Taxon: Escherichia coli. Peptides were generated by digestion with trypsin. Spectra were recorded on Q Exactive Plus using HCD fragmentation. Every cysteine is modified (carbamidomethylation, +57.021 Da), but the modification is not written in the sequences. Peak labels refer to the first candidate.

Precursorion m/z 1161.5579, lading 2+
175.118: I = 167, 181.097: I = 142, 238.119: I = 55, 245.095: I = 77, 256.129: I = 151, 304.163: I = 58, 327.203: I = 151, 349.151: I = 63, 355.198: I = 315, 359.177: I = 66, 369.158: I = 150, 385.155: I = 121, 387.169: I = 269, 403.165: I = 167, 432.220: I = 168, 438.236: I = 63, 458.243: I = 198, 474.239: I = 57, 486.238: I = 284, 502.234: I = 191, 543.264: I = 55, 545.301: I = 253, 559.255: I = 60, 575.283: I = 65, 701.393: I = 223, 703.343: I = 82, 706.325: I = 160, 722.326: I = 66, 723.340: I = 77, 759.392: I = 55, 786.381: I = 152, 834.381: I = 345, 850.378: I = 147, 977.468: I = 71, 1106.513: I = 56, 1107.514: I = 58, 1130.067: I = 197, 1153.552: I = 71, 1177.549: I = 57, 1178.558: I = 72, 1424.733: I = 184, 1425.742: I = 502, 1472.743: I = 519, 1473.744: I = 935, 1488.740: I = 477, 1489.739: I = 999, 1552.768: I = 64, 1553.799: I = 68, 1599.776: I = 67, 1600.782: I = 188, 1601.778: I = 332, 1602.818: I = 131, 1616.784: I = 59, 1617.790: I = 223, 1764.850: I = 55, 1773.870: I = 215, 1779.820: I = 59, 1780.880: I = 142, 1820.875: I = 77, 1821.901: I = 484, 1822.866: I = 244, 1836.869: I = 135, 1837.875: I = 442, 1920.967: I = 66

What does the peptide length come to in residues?
The peptide is 21 residues long.

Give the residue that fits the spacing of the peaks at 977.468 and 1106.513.
The residue matching the gap of 129.045 is glutamate (E), residue mass 129.043.

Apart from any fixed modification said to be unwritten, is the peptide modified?
Yes. What should be reported: oxidation on M15.

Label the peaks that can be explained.
175.118 [y1 +R], 304.163 [y2 +E], 432.220 [y3 +Q], 545.301 [y4 +L], 701.393 [y6 +GV], 977.468 [y8 +EM[Oxidation]], 1106.513 [y9 +E], 1177.549 [y10 +A], 1488.740 [y13 +PTL], 1616.784 [y14 +Q], 1836.869 [y16 +GY], 387.169 [b4], 486.238 [b5 +V], 543.264 [b6 +G], 706.325 [b7 +Y], 834.381 [b8 +Q], 1424.733 [y13-CH4SO], 1599.776 [y14-NH3], 369.158 [b4-H2O], 359.177 [a4], 458.243 [a5], 238.119 [PSA-H2O internal], 256.129 [PSA internal], 349.151 [GYQ internal], 355.198 [PSAV internal], 575.283 [PSAVGY internal], 1107.514 [y9 isotope], 1178.558 [y10 isotope]

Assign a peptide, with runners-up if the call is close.
MPSAVGYQPTLAEEM[Oxidation]GVLQER
Confidence in the match: firm
Also possible: n/a

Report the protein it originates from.
ATP synthase subunit beta (atpD, P0ABB6), residues 262 to 282.

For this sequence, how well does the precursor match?
With a calculated m/z of 1161.5589, the error comes to -0.8 ppm.

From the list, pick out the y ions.
y1, y2, y3, y4, y6, y8, y9, y10, y13, y14 and y16.